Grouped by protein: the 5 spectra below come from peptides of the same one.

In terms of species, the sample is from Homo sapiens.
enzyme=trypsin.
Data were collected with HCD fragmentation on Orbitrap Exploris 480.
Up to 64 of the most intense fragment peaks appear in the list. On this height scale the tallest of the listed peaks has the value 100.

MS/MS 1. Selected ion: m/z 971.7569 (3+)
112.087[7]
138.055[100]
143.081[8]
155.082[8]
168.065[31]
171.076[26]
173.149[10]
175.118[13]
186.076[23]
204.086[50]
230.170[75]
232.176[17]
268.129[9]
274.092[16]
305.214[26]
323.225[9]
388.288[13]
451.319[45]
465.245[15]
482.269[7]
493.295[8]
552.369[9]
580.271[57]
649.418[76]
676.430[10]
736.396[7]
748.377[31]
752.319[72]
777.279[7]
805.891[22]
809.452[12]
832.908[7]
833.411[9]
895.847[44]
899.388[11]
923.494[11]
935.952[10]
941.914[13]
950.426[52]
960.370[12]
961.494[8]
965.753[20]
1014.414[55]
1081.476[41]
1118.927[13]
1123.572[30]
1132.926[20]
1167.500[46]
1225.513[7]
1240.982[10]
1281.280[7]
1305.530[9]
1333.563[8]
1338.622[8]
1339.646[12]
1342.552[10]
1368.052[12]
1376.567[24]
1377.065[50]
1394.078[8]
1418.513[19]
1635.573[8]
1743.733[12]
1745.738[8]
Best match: (+304.21)-C(+57.02)DGDFDC(+57.02)EDRTDEANC(+57.02)PTK(+304.21) (0.99)
Annotated peaks: {"112.087": "immonium R-NH3", "305.214": "tag ion", "451.319": "y1", "465.245": "b1", "552.369": "y2", "580.271": "b2", "649.418": "y3", "748.377": "y10++", "752.319": "b4", "805.891": "y11++", "809.452": "y4", "895.847": "b12++", "899.388": "b5", "923.494": "y5", "941.914": "y13-NH3++", "950.426": "y13++", "960.370": "b13++", "965.753": "prec-H2O+++", "1014.414": "b6", "1081.476": "y15++", "1123.572": "y7", "1132.926": "b16++", "1167.500": "y17++", "1339.646": "y9", "1418.513": "b9"}

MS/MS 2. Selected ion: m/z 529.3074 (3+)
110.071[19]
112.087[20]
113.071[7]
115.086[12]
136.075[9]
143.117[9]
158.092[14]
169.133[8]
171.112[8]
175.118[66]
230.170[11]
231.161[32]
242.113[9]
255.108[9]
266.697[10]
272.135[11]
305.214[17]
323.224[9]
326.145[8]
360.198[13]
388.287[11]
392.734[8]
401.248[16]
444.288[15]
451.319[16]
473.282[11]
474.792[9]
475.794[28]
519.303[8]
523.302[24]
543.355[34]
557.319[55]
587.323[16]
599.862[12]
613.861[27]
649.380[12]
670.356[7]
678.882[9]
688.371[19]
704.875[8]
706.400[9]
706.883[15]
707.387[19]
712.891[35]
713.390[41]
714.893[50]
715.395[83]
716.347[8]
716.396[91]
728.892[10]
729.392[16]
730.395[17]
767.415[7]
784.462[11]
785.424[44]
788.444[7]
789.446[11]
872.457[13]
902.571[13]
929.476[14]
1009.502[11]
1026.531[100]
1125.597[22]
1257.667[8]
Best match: (+304.21)-RVPGSPTNLANR (0.99)
Annotated peaks: {"112.087": "immonium R-NH3", "158.092": "y1-NH3", "175.118": "y1", "231.161": "b1++", "242.113": "int(PGS)", "272.135": "y2-NH3", "305.214": "tag ion", "360.198": "y3", "392.734": "b5-NH3++", "401.248": "b5++", "473.282": "y4", "523.302": "prec-H2O+++", "543.355": "b2-NH3", "557.319": "b8++", "587.323": "y5", "613.861": "b9++", "649.380": "b10++", "670.356": "y6-H2O", "688.371": "y6", "706.400": "b11++", "767.415": "y7-H2O", "784.462": "b5-NH3", "785.424": "y7", "872.457": "y8", "929.476": "y9", "1009.502": "y10-NH3", "1026.531": "y10", "1125.597": "y11"}

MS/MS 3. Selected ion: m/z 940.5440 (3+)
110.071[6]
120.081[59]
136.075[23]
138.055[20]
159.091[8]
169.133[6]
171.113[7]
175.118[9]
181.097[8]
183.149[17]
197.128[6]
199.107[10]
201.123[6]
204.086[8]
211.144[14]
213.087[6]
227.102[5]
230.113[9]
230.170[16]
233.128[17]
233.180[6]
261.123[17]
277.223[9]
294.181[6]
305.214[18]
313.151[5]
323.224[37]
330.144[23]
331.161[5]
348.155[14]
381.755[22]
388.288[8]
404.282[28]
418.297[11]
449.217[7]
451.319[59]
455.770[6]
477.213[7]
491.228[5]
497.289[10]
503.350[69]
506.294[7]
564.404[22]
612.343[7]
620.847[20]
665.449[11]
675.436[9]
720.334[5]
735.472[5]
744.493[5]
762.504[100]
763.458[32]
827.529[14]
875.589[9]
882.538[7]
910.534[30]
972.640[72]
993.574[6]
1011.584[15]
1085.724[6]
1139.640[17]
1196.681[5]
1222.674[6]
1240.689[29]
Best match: (+304.21)-VVPYFTQTPYSFLPLPTIK(+304.21) (0.99)
Annotated peaks: {"120.081": "immonium F", "136.075": "immonium Y", "169.133": "int(VP-CO)", "171.113": "int(TP-CO)", "181.097": "int(TP-H2O)", "183.149": "int(LP-CO)", "197.128": "int(VP)", "199.107": "int(TP)", "211.144": "int(LP)", "230.113": "int(TQ)", "233.128": "int(PY-CO)", "261.123": "int(PY)", "305.214": "tag ion", "313.151": "int(TQT-H2O)", "330.144": "int(PYS-H2O)", "331.161": "int(TQT)", "348.155": "int(PYS)", "381.755": "y4++", "404.282": "b1", "451.319": "y1", "503.350": "b2", "564.404": "y2", "665.449": "y3", "744.493": "y4-H2O", "762.504": "y4", "875.589": "y5", "882.538": "a5", "910.534": "b5", "972.640": "y6", "993.574": "b6-H2O", "1011.584": "b6", "1085.724": "y7", "1139.640": "b7", "1222.674": "b8-H2O", "1240.689": "b8"}

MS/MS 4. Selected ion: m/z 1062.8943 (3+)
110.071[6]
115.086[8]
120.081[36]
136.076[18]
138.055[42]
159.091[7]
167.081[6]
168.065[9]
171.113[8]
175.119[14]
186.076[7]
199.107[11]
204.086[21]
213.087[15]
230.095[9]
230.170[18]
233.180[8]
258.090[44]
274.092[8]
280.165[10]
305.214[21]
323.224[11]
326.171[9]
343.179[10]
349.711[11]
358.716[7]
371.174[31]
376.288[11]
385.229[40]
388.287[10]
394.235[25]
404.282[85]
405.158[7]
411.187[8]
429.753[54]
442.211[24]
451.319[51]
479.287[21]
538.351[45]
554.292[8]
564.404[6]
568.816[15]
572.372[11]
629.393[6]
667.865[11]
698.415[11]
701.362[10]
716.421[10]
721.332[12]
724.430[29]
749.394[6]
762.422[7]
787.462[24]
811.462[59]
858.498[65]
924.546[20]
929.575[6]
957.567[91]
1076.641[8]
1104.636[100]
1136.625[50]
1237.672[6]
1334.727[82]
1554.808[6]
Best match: (+304.21)-VPAGSAAVFPC(+57.02)IASGYPTPDISWSK(+304.21) (0.99)
Annotated peaks: {"120.081": "immonium F", "136.076": "immonium Y", "159.091": "immonium W", "171.113": "int(AV)", "199.107": "int(PT)", "213.087": "int(PD)", "230.095": "int(PC(+57.02)-CO)", "258.090": "int(PC(+57.02))", "305.214": "tag ion", "326.171": "int(PDI)", "371.174": "int(PC(+57.02)I)", "376.288": "a1", "404.282": "b1", "405.158": "int(FPC(+57.02))", "411.187": "int(PTPD)", "442.211": "int(PC(+57.02)IA)", "451.319": "y1", "538.351": "y2", "568.816": "y7++", "572.372": "b3", "629.393": "b4", "667.865": "y9++", "698.415": "b5-H2O", "716.421": "b5", "724.430": "y3", "749.394": "y10++", "787.462": "b6", "811.462": "y4", "858.498": "b7", "924.546": "y5", "929.575": "a8", "957.567": "b8", "1076.641": "a9", "1104.636": "b9", "1136.625": "y7", "1237.672": "y8", "1334.727": "y9", "1554.808": "y11"}

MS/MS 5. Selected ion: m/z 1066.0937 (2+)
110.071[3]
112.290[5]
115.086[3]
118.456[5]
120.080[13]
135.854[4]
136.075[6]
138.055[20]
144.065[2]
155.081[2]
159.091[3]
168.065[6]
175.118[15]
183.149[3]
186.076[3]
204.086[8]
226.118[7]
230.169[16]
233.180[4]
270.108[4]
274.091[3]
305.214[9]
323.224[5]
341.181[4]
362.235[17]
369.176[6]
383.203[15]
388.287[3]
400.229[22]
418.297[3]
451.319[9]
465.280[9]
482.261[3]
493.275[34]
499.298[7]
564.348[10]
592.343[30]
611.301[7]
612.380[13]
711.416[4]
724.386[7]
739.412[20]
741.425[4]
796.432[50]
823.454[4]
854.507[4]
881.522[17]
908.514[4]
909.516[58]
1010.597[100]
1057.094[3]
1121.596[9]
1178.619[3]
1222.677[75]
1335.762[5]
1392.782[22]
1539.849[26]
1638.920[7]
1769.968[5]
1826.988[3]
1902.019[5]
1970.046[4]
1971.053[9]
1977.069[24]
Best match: (+304.21)-GMVFGIPDGVLELVPQR (0.99)
Annotated peaks: {"120.080": "immonium F", "175.118": "y1", "226.118": "int(PQ)", "270.108": "int(PDG)", "305.214": "tag ion", "362.235": "b1", "369.176": "int(PDGV)", "383.203": "y3-NH3", "400.229": "y3", "465.280": "a2", "482.261": "int(PDGVL)", "493.275": "b2", "499.298": "y4", "564.348": "a3", "592.343": "b3", "611.301": "int(PDGVLE)", "612.380": "y5", "711.416": "a4", "739.412": "b4", "741.425": "y6", "796.432": "b5", "854.507": "y7", "881.522": "a6", "909.516": "b6", "1010.597": "y9", "1057.094": "prec-H2O++", "1121.596": "b8", "1178.619": "b9", "1222.677": "y11", "1335.762": "y12", "1392.782": "y13", "1539.849": "y14", "1638.920": "y15", "1769.968": "y16"}

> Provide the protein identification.
Basement membrane-specific heparan sulfate proteoglycan core protein (HSPG2, P98160).